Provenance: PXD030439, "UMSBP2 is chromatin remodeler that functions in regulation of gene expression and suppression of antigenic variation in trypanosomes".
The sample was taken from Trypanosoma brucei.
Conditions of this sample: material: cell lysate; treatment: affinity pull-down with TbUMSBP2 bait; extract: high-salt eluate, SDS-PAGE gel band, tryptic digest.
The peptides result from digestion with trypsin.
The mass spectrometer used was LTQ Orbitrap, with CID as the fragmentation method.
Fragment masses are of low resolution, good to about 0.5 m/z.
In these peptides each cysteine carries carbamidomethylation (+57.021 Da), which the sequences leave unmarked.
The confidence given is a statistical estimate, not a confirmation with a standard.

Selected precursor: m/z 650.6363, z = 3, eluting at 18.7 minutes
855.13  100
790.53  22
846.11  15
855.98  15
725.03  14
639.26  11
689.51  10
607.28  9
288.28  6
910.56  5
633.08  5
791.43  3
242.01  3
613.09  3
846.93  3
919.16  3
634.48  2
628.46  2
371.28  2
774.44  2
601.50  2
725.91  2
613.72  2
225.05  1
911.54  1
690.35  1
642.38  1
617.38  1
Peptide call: IQEMASGQSEDGDEVAKR, probability 0.90
PTMs: none; Theoretical neutral mass: 1948.8796 Da; Matched intensity: 71%; Species: Trypanosoma brucei; Neutral mass: 1948.887 Da; Order not fixed by the main ion series: S6-D11, G12-R18
Explained peaks: {"242.01": "b2", "371.28": "b3", "613.09": "y17^3", "689.51": "y13^2", "725.03": "y14^2", "774.44": "y7", "790.53": "y15^2", "846.11": "y16-18^2", "855.13": "y16^2", "919.16": "y17^2"}